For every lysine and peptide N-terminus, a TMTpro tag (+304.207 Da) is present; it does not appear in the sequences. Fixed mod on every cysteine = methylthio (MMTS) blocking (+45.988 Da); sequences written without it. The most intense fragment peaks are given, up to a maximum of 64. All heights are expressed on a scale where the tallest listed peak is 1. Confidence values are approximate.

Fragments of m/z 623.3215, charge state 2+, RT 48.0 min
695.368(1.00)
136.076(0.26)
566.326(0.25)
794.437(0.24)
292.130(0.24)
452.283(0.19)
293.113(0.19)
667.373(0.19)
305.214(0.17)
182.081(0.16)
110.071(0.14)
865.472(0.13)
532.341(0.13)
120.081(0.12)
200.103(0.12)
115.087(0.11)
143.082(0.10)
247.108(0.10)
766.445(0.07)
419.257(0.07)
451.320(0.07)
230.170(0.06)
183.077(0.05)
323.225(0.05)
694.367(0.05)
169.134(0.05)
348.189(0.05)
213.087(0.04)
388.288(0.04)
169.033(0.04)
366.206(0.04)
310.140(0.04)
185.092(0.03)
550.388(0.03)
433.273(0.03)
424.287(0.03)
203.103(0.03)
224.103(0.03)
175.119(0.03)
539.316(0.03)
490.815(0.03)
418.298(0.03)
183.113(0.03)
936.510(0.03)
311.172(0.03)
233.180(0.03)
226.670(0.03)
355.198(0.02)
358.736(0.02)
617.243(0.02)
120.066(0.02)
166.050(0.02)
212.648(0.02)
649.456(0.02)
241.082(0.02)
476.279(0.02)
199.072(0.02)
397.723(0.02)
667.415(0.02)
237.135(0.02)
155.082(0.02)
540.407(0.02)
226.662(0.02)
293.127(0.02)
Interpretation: FNEVAAQY [99%]
Mods: only the fixed ones; Theoretical neutral mass: 1244.6362 Da; Error: -6.2 ppm; Backbone bonds with an ion: 7 of 7; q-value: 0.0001; Source protein: Peptidyl-prolyl cis-trans isomerase NIMA-interacting 4 (PIN4, Q9Y237); Position in protein: 64-71; Peptide ends: one end was not made by the enzyme
Peak identities: 115.087: internal AA-CO; 120.081: immonium F; 136.076: immonium Y; 143.082: internal AA; 182.081: y1; 200.103: internal AQ; 292.130: y2-H2O; 293.113: y2-NH3; 305.214: intact tag; 310.140: y2; 424.287: a1; 452.283: b1; 566.326: b2; 667.373: a3; 695.368: b3; 766.445: a4; 794.437: b4; 865.472: b5; 936.510: b6

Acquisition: The biological source of the sample is Homo sapiens. The sample: strain: LNCaP; material: nuclear lysate. Digested with trypsin. For these measurements the instrument was Orbitrap Exploris 480 and fragmentation was done by HCD.